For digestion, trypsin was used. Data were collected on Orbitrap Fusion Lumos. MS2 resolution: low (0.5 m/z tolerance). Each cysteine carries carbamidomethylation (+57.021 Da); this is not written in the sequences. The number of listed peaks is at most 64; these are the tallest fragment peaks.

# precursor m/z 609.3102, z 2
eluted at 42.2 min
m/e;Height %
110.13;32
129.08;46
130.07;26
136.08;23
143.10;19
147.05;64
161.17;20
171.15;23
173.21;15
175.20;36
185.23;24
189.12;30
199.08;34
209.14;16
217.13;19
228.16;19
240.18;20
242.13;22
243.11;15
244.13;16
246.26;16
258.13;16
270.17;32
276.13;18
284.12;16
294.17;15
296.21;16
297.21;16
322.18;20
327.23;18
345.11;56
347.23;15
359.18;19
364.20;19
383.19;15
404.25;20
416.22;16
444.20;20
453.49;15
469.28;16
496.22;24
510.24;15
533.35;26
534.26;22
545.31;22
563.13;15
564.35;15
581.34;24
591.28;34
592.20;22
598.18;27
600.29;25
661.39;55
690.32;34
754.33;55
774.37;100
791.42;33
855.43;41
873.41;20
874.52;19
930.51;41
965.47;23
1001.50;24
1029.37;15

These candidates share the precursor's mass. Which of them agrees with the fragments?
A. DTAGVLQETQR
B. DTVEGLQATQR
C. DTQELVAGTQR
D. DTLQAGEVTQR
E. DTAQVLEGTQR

The answer is A. Matched b and y ions: 11 for A, 5 for B, 6 for C, 5 for D and 6 for E.

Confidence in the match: high
Ion assignments:
| m/z | ion |
|---|---|
| 175.20 | y1+ |
| 189.12 | a2+ |
| 199.08 | b2-H2O+ |
| 217.13 | b2+ |
| 270.17 | b3-H2O+ |
| 327.23 | b4-H2O+ |
| 345.11 | b4+ |
| 404.25 | y3+ |
| 416.22 | a5+ |
| 444.20 | b5+ |
| 533.35 | y4+ |
| 600.29 | prec-H2O++ |
| 661.39 | y5+ |
| 774.37 | y6+ |
| 873.41 | y7+ |
| 930.51 | y8+ |
| 1001.50 | y9+ |